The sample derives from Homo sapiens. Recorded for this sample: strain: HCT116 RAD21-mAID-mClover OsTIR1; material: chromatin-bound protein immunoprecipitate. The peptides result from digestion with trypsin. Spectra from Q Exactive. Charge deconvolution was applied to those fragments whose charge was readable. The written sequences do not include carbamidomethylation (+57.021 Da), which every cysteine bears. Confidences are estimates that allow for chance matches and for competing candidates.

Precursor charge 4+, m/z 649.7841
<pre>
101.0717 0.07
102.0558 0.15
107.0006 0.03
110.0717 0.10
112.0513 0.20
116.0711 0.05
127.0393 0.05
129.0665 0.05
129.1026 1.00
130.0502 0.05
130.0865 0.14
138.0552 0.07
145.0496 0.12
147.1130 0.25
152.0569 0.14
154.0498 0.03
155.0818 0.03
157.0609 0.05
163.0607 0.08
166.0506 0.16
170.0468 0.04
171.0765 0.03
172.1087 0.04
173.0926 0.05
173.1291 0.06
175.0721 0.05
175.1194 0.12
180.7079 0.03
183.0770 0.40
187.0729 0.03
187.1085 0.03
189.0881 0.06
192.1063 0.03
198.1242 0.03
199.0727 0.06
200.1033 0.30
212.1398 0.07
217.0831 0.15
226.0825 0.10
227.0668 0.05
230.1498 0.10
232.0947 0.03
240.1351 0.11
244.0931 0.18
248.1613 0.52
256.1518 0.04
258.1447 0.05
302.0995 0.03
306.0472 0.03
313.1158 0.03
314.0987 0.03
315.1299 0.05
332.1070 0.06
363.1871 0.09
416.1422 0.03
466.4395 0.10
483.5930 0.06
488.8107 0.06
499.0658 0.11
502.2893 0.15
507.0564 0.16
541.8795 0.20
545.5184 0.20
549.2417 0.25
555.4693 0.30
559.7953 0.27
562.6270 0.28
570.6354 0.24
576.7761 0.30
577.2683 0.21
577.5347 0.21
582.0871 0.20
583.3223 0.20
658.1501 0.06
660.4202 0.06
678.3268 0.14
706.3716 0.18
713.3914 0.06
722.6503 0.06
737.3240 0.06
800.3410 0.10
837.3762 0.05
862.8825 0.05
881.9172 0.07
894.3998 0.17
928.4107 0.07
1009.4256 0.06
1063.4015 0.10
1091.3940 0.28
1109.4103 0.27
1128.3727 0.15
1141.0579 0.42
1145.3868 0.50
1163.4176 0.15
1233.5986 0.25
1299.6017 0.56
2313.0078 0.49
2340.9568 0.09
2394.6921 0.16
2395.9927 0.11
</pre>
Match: AQDGENEKNSEKEQDSEVSEDTK - good, 90%
Modifications: none
Molecular formula: C101H162N30O50
Calculated monoisotopic mass: 2595.1056 Da
Mass error: +0.6 ppm
Bonds covered: 9 of 22
Source protein: SWI/SNF complex subunit SMARCC1 (SMARCC1, Q92922)
Protein positions: 807-829
Order taken from the database: A1-Q2, G4-K8, N9-Q14, S16-E17, V18-E20
Ions assigned: imm(Q) (101.07); imm(E) (102.06); y2-17(2+) (116.07); y1-18 (129.10); y1-17 (130.09); y1 (147.11); a2 (172.11); y3-18(2+) (173.09); b2-17 (183.08); b2 (200.10); y2-18 (230.15); y2 (248.16); b3 (315.13); y3 (363.19); y6 (678.33); y15(2+) (862.88); y8 (894.40); y9 (1009.43)